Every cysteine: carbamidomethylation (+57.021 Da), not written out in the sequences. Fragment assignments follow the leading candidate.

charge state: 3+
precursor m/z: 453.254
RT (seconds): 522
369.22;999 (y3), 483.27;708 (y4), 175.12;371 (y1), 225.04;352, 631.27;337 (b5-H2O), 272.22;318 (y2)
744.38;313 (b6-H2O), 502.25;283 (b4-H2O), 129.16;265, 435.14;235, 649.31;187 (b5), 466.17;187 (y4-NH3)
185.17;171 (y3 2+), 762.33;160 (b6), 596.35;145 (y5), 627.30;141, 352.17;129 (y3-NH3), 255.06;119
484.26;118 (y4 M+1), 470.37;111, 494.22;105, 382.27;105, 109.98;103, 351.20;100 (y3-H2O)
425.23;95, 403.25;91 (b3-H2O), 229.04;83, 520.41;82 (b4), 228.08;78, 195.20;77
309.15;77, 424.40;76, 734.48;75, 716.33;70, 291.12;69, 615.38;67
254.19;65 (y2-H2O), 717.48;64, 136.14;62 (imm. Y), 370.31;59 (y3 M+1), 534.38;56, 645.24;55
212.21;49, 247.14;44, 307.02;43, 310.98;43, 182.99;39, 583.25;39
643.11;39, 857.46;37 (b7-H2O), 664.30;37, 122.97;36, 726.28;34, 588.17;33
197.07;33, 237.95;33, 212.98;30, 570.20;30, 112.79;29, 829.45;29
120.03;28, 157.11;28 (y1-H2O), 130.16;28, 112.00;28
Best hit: EYKVEILNPPR
ID confidence: almost certain, 99%
Calculated monoisotopic mass: 1356.7402 Da
Bonds covered: 7 of 10
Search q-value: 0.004
Neutral mass: 1356.740 Da
Stretches of unproven order: E1-V4

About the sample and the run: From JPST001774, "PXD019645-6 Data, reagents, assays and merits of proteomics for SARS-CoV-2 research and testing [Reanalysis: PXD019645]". The digestion used trypsin. Mass spectrometer: Orbitrap Fusion Lumos. The fragment scans are low resolution (about ±0.5 m/z).